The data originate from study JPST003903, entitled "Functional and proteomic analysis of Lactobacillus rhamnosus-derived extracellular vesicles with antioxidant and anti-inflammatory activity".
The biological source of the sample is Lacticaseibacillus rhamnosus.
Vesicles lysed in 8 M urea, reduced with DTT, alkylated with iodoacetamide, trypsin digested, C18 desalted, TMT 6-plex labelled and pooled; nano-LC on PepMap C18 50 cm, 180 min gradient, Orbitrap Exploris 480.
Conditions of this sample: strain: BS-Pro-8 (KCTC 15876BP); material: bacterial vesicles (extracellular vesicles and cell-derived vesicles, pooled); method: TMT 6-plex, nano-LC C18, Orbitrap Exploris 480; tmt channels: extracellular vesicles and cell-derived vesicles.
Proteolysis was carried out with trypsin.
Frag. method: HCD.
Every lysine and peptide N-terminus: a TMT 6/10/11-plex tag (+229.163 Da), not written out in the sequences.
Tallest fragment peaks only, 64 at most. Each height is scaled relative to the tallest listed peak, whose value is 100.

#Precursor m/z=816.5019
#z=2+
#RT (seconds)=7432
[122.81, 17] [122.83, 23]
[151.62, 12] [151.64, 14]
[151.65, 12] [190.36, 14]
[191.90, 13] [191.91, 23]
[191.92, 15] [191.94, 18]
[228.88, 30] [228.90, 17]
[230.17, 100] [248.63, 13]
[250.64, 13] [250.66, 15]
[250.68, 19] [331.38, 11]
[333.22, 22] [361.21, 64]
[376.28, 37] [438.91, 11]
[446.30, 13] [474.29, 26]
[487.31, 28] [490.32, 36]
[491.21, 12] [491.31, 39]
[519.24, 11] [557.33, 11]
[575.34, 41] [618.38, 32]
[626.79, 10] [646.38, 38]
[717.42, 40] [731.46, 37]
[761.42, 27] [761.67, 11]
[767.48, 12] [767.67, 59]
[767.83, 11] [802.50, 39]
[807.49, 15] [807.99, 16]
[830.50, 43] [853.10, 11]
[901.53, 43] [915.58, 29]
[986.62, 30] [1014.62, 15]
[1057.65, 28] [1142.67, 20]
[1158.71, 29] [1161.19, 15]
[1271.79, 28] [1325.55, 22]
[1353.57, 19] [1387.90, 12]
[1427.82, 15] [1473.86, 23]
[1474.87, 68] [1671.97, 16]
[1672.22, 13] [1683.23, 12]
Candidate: MLTAAIALQNK
Certainty: 0.99
Precursor mass error: +2.8 ppm
Share of listed intensity explained: 53%
Bond coverage: 10 of 10
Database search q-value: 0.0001
Measured neutral mass: 1630.989 Da
Assigned peaks: [(230.17, "intact tag"), (361.21, "b1"), (830.50, "b6"), (901.53, "b7"), (575.34, "b3"), (717.42, "b5"), (802.50, "y5"), (646.38, "b4"), (731.46, "y4"), (376.28, "y1"), (490.32, "y2"), (618.38, "y3"), (986.62, "y7"), (915.58, "y6"), (1158.71, "y9"), (1271.79, "y10"), (1057.65, "y8"), (474.29, "b2"), (333.22, "a1"), (1142.67, "b9"), (807.99, "precursor-17^2+"), (1014.62, "b8"), (807.49, "precursor-18^2+"), (446.30, "a2"), (557.33, "b3-18")]